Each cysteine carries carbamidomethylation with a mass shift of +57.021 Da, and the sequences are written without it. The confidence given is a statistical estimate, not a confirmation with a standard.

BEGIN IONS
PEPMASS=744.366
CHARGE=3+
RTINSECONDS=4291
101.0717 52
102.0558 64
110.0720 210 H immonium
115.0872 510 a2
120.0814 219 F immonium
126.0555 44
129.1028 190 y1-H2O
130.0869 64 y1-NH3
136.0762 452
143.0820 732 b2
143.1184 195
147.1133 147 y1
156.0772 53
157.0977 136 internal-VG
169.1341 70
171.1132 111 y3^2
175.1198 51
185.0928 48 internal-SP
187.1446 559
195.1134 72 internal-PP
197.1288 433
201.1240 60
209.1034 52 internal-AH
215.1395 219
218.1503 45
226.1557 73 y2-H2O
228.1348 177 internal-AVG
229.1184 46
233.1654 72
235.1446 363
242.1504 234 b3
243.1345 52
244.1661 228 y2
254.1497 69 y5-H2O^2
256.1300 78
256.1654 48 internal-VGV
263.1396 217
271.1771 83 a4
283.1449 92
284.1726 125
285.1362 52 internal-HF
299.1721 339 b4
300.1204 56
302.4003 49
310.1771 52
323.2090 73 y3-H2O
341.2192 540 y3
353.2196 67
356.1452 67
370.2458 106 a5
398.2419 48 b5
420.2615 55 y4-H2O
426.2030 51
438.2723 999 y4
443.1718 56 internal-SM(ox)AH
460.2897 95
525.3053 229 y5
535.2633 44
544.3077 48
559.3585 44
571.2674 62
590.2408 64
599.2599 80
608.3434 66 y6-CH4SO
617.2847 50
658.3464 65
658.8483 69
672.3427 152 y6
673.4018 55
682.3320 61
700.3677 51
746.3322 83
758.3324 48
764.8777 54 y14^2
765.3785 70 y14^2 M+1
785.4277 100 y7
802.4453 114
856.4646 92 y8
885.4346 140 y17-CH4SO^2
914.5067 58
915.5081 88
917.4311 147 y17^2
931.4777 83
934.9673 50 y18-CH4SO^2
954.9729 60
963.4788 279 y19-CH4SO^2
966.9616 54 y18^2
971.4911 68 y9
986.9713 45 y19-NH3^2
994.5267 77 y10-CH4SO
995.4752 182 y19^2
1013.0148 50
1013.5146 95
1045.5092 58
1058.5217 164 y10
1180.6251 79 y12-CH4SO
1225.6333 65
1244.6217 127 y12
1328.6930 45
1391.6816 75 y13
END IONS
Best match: AAVGVSM(ox)AHFSVSDALM(ox)SPPPK (0.99)
Modifications: oxidation on M7 and oxidation on M17 | Formula: C97H155N25O31S2 | Calculated monoisotopic mass: 2230.0762 Da | Protein's organism: Homo sapiens | Order taken from the database: S6-A8, S11-V12

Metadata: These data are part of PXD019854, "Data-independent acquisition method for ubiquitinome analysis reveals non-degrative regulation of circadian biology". Taxonomy: Homo sapiens. Conditions of this sample: strain: U2OS; material: cells; treatment: MG132 (proteasome inhibitor); dose: 10 µM; time: 4 h; medium: DMEM with 10% fetal bovine serum; extract: diGly (K-ε-GG) antibody enrichment; fraction: pool P1. The digesting enzyme was trypsin. Mass spectrometer: Q Exactive. Fragmentation method: HCD.